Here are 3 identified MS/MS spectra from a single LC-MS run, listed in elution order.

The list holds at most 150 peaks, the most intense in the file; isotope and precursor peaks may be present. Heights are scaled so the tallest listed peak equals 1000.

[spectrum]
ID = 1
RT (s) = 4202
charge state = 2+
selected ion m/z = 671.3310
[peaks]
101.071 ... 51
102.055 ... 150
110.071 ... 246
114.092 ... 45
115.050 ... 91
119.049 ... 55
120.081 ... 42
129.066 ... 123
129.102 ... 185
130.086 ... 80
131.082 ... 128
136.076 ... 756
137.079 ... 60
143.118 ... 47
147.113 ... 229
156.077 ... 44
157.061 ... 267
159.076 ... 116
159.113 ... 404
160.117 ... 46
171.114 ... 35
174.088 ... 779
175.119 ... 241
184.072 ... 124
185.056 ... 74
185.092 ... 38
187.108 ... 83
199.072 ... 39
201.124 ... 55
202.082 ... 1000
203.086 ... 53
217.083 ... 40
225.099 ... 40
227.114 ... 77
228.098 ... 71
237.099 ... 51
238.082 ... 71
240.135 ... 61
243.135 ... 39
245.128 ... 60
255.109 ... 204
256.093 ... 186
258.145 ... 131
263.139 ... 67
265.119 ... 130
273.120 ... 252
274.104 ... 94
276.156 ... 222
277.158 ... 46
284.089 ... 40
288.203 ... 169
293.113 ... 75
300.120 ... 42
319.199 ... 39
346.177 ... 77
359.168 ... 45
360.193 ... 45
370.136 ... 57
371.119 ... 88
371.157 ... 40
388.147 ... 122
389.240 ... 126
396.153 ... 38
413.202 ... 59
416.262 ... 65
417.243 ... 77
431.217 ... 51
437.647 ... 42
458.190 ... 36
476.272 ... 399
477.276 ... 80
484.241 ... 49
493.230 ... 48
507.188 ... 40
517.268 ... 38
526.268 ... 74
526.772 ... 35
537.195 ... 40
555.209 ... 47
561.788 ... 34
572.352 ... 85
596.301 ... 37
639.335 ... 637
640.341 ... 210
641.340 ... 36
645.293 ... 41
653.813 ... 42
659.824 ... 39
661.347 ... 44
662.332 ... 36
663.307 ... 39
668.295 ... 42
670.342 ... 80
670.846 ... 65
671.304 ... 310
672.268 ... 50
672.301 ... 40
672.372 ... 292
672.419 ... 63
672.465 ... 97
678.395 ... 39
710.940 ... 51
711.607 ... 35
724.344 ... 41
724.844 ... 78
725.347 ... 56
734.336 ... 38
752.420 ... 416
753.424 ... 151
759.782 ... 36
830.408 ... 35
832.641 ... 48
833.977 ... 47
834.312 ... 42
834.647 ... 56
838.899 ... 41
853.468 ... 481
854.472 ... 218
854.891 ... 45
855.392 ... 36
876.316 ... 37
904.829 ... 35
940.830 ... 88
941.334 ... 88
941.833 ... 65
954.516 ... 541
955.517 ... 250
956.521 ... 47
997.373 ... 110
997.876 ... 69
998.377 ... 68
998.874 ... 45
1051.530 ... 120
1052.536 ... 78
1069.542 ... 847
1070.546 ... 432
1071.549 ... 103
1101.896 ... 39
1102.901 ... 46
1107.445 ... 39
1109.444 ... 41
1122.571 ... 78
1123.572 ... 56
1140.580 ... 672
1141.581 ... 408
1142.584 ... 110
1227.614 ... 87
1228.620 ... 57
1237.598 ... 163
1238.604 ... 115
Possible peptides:
#1 NSADTTIYSIEK, 0.99
Fragment annotation:
- immonium E, 102.055
- y1-H2O, 129.102
- y1-NH3, 130.086
- internal-SA-CO, 131.082
- immonium Y, 136.076
- immonium Y M+1, 137.079
- y1, 147.113
- internal-SA, 159.076
- a2, 174.088
- b2-H2O, 184.072
- b2-NH3, 185.056
- internal-DT-H2O, 199.072
- internal-SI, 201.124
- b2, 202.082
- b2 M+1, 203.086
- internal-DT, 217.083
- internal-IE, 243.135
- a3, 245.128
- b3-H2O, 255.109
- b3-NH3, 256.093
- y2-H2O, 258.145
- b3, 273.120
- internal-SAD, 274.104
- y2, 276.156
- y2 M+1, 277.158
- b4-H2O, 370.136
- b4-NH3, 371.119
- b4, 388.147
- y3, 389.240
- internal-DTTI, 431.217
- y4, 476.272
- y4 M+1, 477.276
- internal-YSIE, 493.230
- y9-H2O++, 526.268
- y9-H2O++ M+1, 526.772
- y10-H2O++, 561.788
- y5, 639.335
- y5 M+1, 640.341
- y5 M+2, 641.340
- parent-H2O++, 662.332
- y6, 752.420
- y6 M+1, 753.424
- y7, 853.468
- y7 M+1, 854.472
- y8, 954.516
- y8 M+1, 955.517
- y8 M+2, 956.521
- y9-H2O, 1051.530
- y9-H2O M+1, 1052.536
- y9, 1069.542
- y9 M+1, 1070.546
- y9 M+2, 1071.549
- y10-H2O, 1122.571
- y10-H2O M+1, 1123.572
- y10, 1140.580
- y10 M+1, 1141.581
- y10 M+2, 1142.584
- y11, 1227.614
- y11 M+1, 1228.620

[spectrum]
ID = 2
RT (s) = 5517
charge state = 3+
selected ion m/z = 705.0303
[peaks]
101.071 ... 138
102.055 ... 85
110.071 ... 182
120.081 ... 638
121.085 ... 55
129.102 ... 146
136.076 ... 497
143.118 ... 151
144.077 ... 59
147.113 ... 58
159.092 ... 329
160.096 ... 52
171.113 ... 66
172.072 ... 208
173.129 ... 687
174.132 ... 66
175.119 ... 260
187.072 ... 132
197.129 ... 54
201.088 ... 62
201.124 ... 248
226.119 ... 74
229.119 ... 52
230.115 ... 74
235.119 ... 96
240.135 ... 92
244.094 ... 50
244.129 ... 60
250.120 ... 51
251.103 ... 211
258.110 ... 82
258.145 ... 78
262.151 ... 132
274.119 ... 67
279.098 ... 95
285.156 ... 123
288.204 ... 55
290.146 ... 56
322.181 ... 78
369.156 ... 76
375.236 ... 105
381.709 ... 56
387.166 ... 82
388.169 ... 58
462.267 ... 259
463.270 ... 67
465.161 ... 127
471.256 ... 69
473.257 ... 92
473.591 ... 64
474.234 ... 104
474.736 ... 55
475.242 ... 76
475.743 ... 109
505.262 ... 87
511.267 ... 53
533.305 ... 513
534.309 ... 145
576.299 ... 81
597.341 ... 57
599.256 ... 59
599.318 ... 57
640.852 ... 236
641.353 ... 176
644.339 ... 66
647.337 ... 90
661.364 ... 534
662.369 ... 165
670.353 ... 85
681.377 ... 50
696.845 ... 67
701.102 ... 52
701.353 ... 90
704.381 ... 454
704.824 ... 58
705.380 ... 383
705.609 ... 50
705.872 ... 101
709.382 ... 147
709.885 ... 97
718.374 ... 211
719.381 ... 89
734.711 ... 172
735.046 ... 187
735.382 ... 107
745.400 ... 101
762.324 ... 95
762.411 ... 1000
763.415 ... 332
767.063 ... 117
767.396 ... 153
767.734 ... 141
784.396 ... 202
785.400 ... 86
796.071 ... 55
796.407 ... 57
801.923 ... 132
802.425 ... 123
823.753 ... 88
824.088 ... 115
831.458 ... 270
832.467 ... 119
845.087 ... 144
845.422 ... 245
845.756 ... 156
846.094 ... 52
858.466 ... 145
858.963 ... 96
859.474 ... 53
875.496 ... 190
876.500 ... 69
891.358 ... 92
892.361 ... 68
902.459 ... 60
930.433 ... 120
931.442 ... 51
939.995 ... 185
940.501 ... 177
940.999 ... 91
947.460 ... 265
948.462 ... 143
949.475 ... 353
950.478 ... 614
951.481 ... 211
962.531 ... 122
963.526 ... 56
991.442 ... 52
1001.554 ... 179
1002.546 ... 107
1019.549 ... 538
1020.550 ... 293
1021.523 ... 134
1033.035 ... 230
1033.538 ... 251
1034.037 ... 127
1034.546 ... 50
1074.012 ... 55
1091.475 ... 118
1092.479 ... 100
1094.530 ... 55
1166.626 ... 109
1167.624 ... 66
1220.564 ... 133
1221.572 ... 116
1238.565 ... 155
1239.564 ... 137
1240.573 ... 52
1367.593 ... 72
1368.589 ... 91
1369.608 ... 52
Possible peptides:
#1 DKVQQANYFGSLTQASSIR, 0.99
Fragment annotation:
- immonium Q, 101.071
- immonium F, 120.081
- immonium F M+1, 121.085
- immonium Y, 136.076
- internal-SL-CO, 173.129
- internal-SL-CO M+1, 174.132
- y1, 175.119
- internal-SL, 201.124
- b2-H2O, 226.119
- internal-TQ, 230.115
- internal-GSL-H2O, 240.135
- b2, 244.129
- internal-GSL, 258.145
- y2, 288.204
- y6-H2O++, 322.181
- y3, 375.236
- y7++, 381.709
- y4, 462.267
- y4 M+1, 463.270
- b4, 471.256
- y9-NH3++, 473.257
- b8++, 474.234
- b8++ M+1, 474.736
- y5, 533.305
- y5 M+1, 534.309
- b5, 599.318
- y6-NH3, 644.339
- y6, 661.364
- y6 M+1, 662.369
- b6, 670.353
- y7, 762.411
- y7 M+1, 763.415
- b7, 784.396
- b7 M+1, 785.400
- y8-NH3, 858.466
- y8-NH3 M+1, 859.474
- y8, 875.496
- y8 M+1, 876.500
- b8-NH3, 930.433
- b8-NH3 M+1, 931.442
- b8, 947.460
- b8 M+1, 948.462
- y9, 962.531
- y9 M+1, 963.526
- y10, 1019.549
- y10 M+1, 1020.550
- b9, 1094.530
- y11, 1166.626
- y11 M+1, 1167.624
- b11-H2O, 1220.564
- b11-H2O M+1, 1221.572

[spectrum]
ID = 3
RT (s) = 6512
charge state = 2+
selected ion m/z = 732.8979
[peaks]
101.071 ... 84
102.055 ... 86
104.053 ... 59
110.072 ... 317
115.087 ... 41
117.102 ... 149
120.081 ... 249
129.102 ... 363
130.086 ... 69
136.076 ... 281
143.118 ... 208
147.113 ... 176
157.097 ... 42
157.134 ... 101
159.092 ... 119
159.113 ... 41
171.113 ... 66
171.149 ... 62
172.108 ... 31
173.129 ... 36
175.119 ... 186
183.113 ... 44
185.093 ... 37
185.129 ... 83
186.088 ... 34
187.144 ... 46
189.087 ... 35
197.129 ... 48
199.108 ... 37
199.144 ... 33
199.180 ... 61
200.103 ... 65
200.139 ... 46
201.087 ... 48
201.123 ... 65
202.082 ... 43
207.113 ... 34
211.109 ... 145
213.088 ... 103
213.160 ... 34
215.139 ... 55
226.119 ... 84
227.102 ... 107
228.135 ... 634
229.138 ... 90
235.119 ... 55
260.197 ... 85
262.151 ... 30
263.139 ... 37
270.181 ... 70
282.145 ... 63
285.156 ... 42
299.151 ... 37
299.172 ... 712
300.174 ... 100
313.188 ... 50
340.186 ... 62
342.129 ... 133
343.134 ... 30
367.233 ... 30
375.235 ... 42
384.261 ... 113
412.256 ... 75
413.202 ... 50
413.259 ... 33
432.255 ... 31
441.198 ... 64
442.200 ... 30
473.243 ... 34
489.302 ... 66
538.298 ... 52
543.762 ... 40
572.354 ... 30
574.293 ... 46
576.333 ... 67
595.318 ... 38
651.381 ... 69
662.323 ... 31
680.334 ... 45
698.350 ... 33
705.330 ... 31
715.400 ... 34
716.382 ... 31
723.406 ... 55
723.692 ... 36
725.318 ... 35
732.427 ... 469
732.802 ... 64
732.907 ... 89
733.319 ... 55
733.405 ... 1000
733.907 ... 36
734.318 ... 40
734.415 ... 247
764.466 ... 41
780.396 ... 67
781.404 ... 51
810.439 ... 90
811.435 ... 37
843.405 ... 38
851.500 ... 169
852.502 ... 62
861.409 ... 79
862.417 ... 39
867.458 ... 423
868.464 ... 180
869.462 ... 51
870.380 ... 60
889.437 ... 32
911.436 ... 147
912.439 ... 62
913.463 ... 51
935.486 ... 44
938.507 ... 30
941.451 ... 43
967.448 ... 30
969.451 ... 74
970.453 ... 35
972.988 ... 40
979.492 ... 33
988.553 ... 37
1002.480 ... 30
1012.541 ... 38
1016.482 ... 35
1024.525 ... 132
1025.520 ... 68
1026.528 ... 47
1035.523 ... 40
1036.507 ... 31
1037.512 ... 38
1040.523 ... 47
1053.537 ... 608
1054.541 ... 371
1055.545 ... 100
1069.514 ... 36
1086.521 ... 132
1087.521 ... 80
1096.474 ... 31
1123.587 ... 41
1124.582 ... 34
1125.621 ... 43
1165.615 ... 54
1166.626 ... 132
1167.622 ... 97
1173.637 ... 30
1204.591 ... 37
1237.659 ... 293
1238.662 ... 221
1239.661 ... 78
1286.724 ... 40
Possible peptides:
#1 VQALWGSFSTQLK, 0.99
Fragment annotation:
- immonium Q, 101.071
- immonium F, 120.081
- y1-H2O, 129.102
- y1-NH3, 130.086
- y1, 147.113
- internal-AL-CO, 157.134
- immonium W, 159.092
- internal-QA-CO, 172.108
- internal-AL, 185.129
- internal-ST, 189.087
- internal-QA, 200.103
- a2, 200.139
- b2-NH3, 211.109
- b2, 228.135
- b2 M+1, 229.138
- y2, 260.197
- b3-NH3, 282.145
- b3, 299.172
- b3 M+1, 300.174
- internal-QAL, 313.188
- a4, 384.261
- b4, 412.256
- b4 M+1, 413.259
- y4, 489.302
- y5, 576.333
- y6, 723.406
- y7, 810.439
- y8, 867.458
- y8 M+1, 868.464
- y8 M+2, 869.462
- y9-H2O, 1035.523
- y9-NH3, 1036.507
- y9-NH3 M+1, 1037.512
- y9, 1053.537
- y9 M+1, 1054.541
- y9 M+2, 1055.545
- y10, 1166.626
- y10 M+1, 1167.622
- y11, 1237.659
- y11 M+1, 1238.662
- y11 M+2, 1239.661

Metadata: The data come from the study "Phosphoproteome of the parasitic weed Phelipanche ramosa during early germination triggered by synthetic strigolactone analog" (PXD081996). The study examines protein phosphorylation changes in conditioned seeds of the root parasitic weed branched broomrape during early germination induced by the synthetic strigolactone analog rac-GR24. Conditioned seeds were treated with GR24 or water for 30 min and 6 h, and peptides before and after phosphopeptide enrichment were profiled. Only one run is deposited here. Phenol protein extraction with phosphatase inhibitors, SP3 trypsin digestion, TiO2 phosphopeptide enrichment; nanoLC (PepMap Neo C18, 120 min gradient) on Orbitrap Exploris 240, data-dependent HCD, label-free. Recorded for this sample: organism: Phelipanche ramosa; material: seeds. Digestion enzyme: trypsin. Fragmentation was carried out by HCD, with Orbitrap Exploris 240 as the instrument.